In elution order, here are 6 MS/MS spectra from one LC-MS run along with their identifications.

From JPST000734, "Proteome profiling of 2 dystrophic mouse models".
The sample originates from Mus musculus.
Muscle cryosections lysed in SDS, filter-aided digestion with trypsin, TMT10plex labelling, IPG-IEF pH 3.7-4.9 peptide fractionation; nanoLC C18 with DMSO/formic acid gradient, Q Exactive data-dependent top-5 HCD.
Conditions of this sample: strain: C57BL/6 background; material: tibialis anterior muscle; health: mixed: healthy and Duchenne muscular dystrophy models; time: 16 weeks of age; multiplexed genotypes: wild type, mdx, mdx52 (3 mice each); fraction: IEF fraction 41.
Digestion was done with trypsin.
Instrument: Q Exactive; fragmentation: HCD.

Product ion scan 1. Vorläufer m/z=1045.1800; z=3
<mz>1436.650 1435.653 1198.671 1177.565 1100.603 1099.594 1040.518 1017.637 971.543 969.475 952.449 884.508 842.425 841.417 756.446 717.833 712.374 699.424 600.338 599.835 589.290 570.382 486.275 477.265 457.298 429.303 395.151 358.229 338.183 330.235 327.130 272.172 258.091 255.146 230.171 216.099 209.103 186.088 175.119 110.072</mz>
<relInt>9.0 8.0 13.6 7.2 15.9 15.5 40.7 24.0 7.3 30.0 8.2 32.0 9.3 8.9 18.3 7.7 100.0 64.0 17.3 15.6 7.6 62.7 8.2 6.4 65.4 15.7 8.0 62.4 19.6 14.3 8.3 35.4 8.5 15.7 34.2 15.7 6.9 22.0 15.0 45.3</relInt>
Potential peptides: {"(tmt)-QVLEGQSQVVEDASPC(cam)HAQEPQSQPR": "99%"}
Theoretical neutral mass: 3132.5097 Da
Error: +2.7 ppm
Protein match: 1-aminocyclopropane-1-carboxylate synthase-like protein 1 (Accs, A2AIG8)
Peaks accounted for: 110.072 = H immonium, 175.119 = y1, 186.088 = int. GQ, 209.103 = int. HA, 216.099 = int. QS, 230.171 = whole tag, 255.146 = y2-NH3, 258.091 = int. PC(cam), 272.172 = y2, 330.235 = a1, 358.229 = b1, 395.151 = int. PC(cam)H, 429.303 = a2, 457.298 = b2, 570.382 = b3, 589.290 = y10++, 699.424 = b4, 712.374 = y6, 717.833 = y12++, 756.446 = b5, 841.417 = y7, 842.425 = y7 iso1, 884.508 = b6, 952.449 = y8-NH3, 969.475 = y8, 971.543 = b7, 1040.518 = y9, 1099.594 = b8, 1100.603 = b8 iso1, 1177.565 = y10, 1198.671 = b9

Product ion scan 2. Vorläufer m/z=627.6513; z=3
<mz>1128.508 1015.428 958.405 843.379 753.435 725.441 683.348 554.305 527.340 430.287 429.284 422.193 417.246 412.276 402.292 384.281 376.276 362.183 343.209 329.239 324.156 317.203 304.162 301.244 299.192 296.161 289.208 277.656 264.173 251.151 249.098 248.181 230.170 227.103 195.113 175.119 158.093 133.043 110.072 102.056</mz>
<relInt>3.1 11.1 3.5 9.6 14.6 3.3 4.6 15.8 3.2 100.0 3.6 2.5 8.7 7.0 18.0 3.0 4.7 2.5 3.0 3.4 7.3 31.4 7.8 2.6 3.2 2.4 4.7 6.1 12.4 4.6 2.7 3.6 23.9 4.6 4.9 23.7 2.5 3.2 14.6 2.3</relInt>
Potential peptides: {"(tmt)-SIPPELGDC(cam)EHLER": "99%"}
Theoretical neutral mass: 1879.9301 Da
Error: +1.0 ppm
Protein match: Leucine-rich repeat-containing protein 2 (Lrrc2, Q8VDB8)
Peaks accounted for: 102.056 = E immonium, 110.072 = H immonium, 133.043 = C(cam) immonium, 158.093 = y1-NH3, 175.119 = y1, 195.113 = int. PP, 227.103 = int. PE, 230.170 = whole tag, 251.151 = int. HL, 277.656 = y4++, 289.208 = a1, 304.162 = y2, 317.203 = b1, 324.156 = int. PPE, 402.292 = a2, 412.276 = b2-H2O, 417.246 = y3, 422.193 = y6++, 430.287 = b2, 527.340 = b3, 554.305 = y4, 683.348 = y5, 725.441 = a5, 753.435 = b5, 843.379 = y6, 958.405 = y7, 1015.428 = y8, 1128.508 = y9

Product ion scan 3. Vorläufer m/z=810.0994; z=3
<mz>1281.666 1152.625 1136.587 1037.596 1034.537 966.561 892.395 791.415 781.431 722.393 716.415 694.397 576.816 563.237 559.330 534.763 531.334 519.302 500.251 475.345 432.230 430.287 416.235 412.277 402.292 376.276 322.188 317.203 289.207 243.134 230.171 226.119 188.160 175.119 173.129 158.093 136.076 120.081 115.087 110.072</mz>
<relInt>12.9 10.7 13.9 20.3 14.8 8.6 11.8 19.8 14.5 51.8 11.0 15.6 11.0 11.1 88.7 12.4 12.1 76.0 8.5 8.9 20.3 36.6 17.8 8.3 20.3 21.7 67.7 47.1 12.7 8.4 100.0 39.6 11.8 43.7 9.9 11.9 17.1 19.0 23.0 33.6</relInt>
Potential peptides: {"(tmt)-SIEYSPQLEDASAK(tmt)EFR": "99%"}
Theoretical neutral mass: 2427.2687 Da
Error: +3.1 ppm
Protein match: Basement membrane-specific heparan sulfate proteoglycan core protein (Hspg2, Q05793)
Peaks accounted for: 120.081 = F immonium, 136.076 = Y immonium, 158.093 = y1-NH3, 175.119 = y1, 226.119 = y3++, 230.171 = whole tag, 243.134 = int. IE, 289.207 = a1, 317.203 = b1, 322.188 = y2, 402.292 = a2, 412.277 = b2-H2O, 430.287 = b2, 519.302 = y7++, 531.334 = a3, 559.330 = b3, 576.816 = y8++, 694.397 = a4, 722.393 = b4, 791.415 = b5-H2O, 966.561 = y6, 1034.537 = b7, 1037.596 = y7, 1152.625 = y8, 1281.666 = y9

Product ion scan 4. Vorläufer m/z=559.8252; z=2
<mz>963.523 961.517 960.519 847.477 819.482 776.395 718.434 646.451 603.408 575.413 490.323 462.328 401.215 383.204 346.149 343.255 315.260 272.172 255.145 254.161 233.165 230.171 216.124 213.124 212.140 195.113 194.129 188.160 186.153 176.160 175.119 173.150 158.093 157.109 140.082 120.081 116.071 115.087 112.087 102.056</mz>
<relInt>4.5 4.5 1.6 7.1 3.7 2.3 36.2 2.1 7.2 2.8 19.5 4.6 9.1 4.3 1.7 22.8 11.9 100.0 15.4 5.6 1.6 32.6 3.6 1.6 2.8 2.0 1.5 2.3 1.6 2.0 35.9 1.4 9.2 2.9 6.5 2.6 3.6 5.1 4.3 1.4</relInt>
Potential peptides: {"(tmt)-LFIDEPR": "99%"}
Theoretical neutral mass: 1117.6334 Da
Error: +2.1 ppm
Protein match: Alanine--tRNA ligase, cytoplasmic (Aars1, Q8BGQ7)
Peaks accounted for: 102.056 = E immonium, 112.087 = R-NH3 immonium, 120.081 = F immonium, 157.109 = y1-H2O, 158.093 = y1-NH3, 175.119 = y1, 230.171 = whole tag, 254.161 = y2-H2O, 255.145 = y2-NH3, 272.172 = y2, 315.260 = a1, 343.255 = b1, 383.204 = y3-H2O, 401.215 = y3, 462.328 = a2, 490.323 = b2, 575.413 = a3, 603.408 = b3, 718.434 = b4, 776.395 = y6, 819.482 = a5, 847.477 = b5

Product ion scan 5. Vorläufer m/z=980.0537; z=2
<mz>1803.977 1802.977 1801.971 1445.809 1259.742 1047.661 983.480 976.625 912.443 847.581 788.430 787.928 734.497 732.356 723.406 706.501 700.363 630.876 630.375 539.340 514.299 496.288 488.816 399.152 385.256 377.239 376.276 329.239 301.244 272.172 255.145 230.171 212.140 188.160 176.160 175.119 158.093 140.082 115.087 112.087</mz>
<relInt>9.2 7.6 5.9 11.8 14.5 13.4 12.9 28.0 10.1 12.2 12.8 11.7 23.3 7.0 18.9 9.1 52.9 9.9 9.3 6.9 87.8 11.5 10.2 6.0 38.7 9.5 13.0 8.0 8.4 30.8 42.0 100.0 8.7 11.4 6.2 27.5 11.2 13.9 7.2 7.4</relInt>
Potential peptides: {"(tmt)-FK(tmt)LEAPDADELPR": "99%"}
Theoretical neutral mass: 1958.0879 Da
Error: +2.5 ppm
Protein match: Aconitate hydratase, mitochondrial (Aco2, Q99KI0)
Peaks accounted for: 112.087 = R-NH3 immonium, 158.093 = y1-NH3, 175.119 = y1, 230.171 = whole tag, 255.145 = y2-NH3, 272.172 = y2, 377.239 = b1, 385.256 = y3, 399.152 = int. PDAD, 496.288 = y4-H2O, 514.299 = y4, 630.375 = b7++, 630.876 = b7++ iso1, 700.363 = y6, 706.501 = a2, 723.406 = b9++, 734.497 = b2, 787.928 = b10++, 788.430 = b10++ iso1, 847.581 = b3, 912.443 = y8, 976.625 = b4, 983.480 = y9, 1047.661 = b5, 1259.742 = b7, 1445.809 = b9

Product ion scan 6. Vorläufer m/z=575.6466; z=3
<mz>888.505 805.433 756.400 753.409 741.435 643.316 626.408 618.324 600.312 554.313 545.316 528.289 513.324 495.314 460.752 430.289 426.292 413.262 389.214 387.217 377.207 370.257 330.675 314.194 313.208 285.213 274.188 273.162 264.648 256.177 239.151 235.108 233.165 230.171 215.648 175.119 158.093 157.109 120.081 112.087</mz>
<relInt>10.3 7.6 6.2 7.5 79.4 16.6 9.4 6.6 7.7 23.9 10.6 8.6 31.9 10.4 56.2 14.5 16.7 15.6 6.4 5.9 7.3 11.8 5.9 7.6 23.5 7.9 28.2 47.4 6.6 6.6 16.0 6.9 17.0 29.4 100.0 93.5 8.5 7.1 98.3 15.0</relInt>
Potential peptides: {"(tmt)-M(ox)LSLDFLDDVRR": "99%"}
Theoretical neutral mass: 1723.9130 Da
Error: +2.9 ppm
Protein match: Signal peptidase complex catalytic subunit SEC11A (Sec11a, Q9R0P6)
Peaks accounted for: 112.087 = R-NH3 immonium, 120.081 = F immonium, 157.109 = y1-H2O, 158.093 = y1-NH3, 175.119 = y1, 215.648 = y3++, 230.171 = whole tag, 256.177 = int. VR, 264.648 = y4-NH3++, 273.162 = y4++, 313.208 = y2-H2O, 314.194 = y2-NH3, 330.675 = y5++, 377.207 = b1, 387.217 = y6++, 413.262 = y3-NH3, 426.292 = b2-CH4SO, 430.289 = y3, 460.752 = y7++, 513.324 = b3-CH4SO, 528.289 = y4-NH3, 545.316 = y4, 554.313 = parent-CH4SO+++, 618.324 = y10++, 626.408 = b4-CH4SO, 643.316 = y5-NH3, 741.435 = b5-CH4SO, 756.400 = y6-NH3, 805.433 = b5, 888.505 = b6-CH4SO